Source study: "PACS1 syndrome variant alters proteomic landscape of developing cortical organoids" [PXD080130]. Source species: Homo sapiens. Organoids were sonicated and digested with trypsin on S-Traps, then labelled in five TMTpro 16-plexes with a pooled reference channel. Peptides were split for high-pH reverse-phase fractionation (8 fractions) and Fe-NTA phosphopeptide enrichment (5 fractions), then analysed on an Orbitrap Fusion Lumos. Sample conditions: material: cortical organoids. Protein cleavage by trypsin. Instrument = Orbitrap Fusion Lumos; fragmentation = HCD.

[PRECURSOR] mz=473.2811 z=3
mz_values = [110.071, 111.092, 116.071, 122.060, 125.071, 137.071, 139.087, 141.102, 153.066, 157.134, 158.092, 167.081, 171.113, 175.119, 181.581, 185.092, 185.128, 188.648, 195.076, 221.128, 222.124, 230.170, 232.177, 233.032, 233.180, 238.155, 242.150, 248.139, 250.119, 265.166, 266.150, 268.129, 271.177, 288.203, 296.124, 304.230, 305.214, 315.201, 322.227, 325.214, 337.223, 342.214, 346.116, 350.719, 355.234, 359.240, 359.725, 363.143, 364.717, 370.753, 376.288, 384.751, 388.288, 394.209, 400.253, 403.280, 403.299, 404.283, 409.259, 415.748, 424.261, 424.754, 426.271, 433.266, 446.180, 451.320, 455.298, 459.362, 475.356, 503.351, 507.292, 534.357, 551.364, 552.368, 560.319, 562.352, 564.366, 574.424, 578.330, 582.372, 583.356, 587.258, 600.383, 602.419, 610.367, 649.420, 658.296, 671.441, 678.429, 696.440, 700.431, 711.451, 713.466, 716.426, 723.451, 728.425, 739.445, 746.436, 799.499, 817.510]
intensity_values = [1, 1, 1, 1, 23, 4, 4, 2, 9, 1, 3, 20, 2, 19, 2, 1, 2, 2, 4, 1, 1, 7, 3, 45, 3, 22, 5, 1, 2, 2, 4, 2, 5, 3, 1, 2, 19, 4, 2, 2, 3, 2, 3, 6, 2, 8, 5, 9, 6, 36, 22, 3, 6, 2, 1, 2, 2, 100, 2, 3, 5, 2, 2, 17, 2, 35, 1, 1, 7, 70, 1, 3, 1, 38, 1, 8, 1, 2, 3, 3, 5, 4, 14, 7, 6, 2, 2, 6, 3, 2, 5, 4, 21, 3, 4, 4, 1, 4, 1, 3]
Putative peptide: (+304.21)-VVVS(+79.97)PTK(+304.21) (0.99)
Mods: a TMTpro tag on the N-terminus, phosphorylation on S4 and a TMTpro tag on K7 | Elemental formula: C49[13C]14H111N10[15N]4O19P | Calculated mass: 1416.8239 Da | Error: -1.7 ppm | Share of listed intensity explained: 42% | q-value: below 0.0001 | Source protein: Nucleolin (NCL, P19338) | Position in protein: 64-70 | Taxon: Homo sapiens | Order not fixed by the main ion series: none
Fragment ions: {"tag ion": 305.214, "y3(2+)": 325.214, "y4-98(2+)": 359.725, "a1": 376.288, "b1": 404.283, "y5-98(2+)": 409.259, "y1": 451.320, "a2": 475.356, "b2": 503.351, "y2-18": 534.357, "y2": 552.368, "a3": 574.424, "b3": 602.419, "y3": 649.420, "b4-98": 671.441, "y5-98": 817.510}